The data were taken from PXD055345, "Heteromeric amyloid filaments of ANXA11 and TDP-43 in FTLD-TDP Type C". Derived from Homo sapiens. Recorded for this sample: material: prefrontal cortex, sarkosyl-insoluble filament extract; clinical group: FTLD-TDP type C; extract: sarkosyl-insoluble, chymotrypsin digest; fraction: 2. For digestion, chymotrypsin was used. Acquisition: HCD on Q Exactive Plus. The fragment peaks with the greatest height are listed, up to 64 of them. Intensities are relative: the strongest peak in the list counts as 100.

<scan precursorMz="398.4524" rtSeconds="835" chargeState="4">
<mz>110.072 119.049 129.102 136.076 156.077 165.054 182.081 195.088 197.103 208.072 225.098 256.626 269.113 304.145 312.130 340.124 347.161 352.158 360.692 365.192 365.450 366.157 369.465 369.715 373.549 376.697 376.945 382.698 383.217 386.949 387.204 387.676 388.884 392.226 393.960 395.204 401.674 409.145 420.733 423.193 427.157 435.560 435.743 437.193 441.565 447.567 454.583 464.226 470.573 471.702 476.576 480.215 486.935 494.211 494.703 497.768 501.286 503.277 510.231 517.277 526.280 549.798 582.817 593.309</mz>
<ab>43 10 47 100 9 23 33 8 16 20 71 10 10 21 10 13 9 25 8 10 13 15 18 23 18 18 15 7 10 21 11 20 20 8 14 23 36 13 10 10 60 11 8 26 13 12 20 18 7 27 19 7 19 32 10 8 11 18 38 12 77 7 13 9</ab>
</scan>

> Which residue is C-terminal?
Y, that is, tyrosine.

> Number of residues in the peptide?
The peptide is 14 residues long.

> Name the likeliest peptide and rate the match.
SHSDLGKRPTKDSY
Confidence: high
Other possibilities: none close

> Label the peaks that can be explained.
110.072: Imm-H, 136.076: Imm-Y, 182.081: y1, 197.103: a2, 225.098: b2, 269.113: y2, 312.130: b3, 340.124: int(HSD), 347.161: y6-17^2, 376.697: y13^4, 376.945: y13^4 M+1, 388.884: y10^3, 409.145: b4-18, 427.157: b4, 441.565: b12^3, 470.573: b13^3, 497.768: y8^2, 517.277: y9-18^2, 526.280: y9^2, 582.817: y10^2